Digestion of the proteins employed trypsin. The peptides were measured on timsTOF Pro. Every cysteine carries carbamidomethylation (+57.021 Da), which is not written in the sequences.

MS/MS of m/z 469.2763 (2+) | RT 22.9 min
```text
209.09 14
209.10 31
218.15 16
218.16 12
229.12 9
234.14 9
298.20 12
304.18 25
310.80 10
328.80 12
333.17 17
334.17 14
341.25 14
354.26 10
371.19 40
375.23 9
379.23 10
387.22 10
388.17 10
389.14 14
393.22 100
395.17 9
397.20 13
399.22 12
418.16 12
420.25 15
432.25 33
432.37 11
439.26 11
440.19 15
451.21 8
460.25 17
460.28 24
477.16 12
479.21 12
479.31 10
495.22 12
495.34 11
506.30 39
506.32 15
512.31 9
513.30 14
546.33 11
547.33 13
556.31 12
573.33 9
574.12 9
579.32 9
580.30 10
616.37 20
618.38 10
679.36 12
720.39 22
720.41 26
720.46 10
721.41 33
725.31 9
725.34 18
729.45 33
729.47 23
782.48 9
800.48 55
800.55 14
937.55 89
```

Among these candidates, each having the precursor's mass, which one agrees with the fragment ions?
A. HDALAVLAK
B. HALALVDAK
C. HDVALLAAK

Answer: B
The matched b and y ions number 3 for A, 10 for B and 3 for C.

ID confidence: 0.99
Assigned peaks: 209.10 b2 | 218.15 y2 | 304.18 b3-H2O | 333.17 y3 | 387.22 b8-H2O 2+ | 393.22 b4 | 399.22 internal-ALVD | 432.25 y4 | 460.28 p-H2O 2+ | 506.30 b5 | 616.37 y6 | 720.41 b7 | 729.45 y7 | 782.48 y8-H2O | 800.48 y8 | 937.55 p